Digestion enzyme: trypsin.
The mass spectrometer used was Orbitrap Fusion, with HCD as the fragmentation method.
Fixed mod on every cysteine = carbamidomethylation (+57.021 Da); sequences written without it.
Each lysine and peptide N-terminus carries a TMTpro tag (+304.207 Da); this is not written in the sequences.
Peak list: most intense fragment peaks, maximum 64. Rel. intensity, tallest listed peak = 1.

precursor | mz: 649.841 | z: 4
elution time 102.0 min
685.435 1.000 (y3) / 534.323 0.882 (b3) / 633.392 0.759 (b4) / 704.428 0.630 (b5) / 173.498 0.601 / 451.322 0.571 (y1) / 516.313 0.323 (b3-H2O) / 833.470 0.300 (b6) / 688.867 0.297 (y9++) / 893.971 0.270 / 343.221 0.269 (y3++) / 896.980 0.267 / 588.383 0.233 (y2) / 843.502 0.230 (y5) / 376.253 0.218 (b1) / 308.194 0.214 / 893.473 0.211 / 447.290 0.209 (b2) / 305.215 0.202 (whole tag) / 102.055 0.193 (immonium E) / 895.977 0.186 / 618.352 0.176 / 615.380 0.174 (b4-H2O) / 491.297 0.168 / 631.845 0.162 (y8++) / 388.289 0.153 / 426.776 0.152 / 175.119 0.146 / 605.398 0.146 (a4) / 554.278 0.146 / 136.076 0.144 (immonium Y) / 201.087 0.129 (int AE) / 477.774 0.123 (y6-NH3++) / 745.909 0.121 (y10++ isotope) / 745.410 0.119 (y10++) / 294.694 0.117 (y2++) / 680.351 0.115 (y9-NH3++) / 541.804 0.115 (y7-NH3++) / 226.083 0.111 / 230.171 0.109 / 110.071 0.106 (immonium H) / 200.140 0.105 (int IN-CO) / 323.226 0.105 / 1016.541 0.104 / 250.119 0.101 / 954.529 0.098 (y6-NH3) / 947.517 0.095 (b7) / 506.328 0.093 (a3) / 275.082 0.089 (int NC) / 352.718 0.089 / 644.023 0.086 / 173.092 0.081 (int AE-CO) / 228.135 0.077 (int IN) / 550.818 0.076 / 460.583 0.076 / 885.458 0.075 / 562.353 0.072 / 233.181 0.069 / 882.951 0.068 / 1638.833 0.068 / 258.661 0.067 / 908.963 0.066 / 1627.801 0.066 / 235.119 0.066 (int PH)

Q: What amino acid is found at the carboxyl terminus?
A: Lysine (K)

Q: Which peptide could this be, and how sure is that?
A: AASVAENCINYQQGTPHK
Estimated probability: 99%
Could also be: -

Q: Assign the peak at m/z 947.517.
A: It is b7 at m/z 947.517: the first 7 residues (AASVAEN), charge 1+.

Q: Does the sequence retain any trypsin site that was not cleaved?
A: No missed sites.

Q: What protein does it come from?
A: Latexin (Lxn, P70202), residues 13 to 30.